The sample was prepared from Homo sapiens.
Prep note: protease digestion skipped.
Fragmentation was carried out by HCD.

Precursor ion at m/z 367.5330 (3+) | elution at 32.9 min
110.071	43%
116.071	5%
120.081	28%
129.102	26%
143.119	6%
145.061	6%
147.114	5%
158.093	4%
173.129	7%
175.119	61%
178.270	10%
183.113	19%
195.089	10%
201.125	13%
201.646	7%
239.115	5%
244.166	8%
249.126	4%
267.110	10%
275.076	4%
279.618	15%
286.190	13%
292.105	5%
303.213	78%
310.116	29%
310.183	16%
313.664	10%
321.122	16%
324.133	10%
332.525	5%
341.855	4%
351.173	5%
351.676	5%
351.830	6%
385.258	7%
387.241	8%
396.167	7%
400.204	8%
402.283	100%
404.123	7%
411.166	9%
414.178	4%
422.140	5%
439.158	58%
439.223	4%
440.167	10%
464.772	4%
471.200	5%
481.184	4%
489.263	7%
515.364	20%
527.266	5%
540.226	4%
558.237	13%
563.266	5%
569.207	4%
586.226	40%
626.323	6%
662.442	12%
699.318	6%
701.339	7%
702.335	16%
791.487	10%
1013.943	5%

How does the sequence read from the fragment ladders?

For the precursor at m/z 367.5330 in charge state 3+, the neutral mass is 1099.577 Da.

y ladder as read from the C-terminus, with water plus a proton (19.018) as the base:
y1 175.119: +156.101 = R
y2 303.213: +128.094 = K
y3 402.283: +99.070 = V
y4 515.364: +113.081 = L/I
y5 662.442: +147.078 = F
y6 791.487: +129.045 = E
What remains between the final y ion and the whole peptide (MH+)? 309.10 = an unread stretch

b series from the N-terminal end, starting value H+ (1.007):
b ion 310.116: +309.109 = an unread stretch
b ion 439.158: +129.042 = E
b ion 586.226: +147.068 = F
b ion 699.318: +113.092 = L/I
The gap from the last b ion to the whole peptide (MH+, less water) is 383.26, which corresponds to an unread stretch

Together the steps give [gap 309.109]EFLVKR, with each open stretch written as its mass. L is written for L/I.

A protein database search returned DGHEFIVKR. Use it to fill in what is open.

DGH weighs 309.107, for the gap of 309.109.
The peptide's calculated mass is 1099.577 Da.

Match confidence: 0.99
Ion assignments: 402.283: y3; 303.213: y2; 175.119: y1; 439.158: b4; 110.071: immonium H; 586.226: b5; 310.116: b3; 120.081: immonium F; 515.364: y4; 310.183: y7+++; 286.190: y2-NH3; 662.442: y5; 195.089: internal GH; 267.110: internal HE; 791.487: y6; 324.133: internal GHE; 411.166: a4; 387.241: y6-H2O++; 396.167: internal HEF-H2O; 385.258: y3-NH3; 201.646: y3++; 145.061: a2; 699.318: b6; 527.266: internal HEFI; 471.200: internal GHEF; 239.115: internal HE-CO; 292.105: b3-H2O; 158.093: y1-NH3; 464.772: y7++; 414.178: internal HEF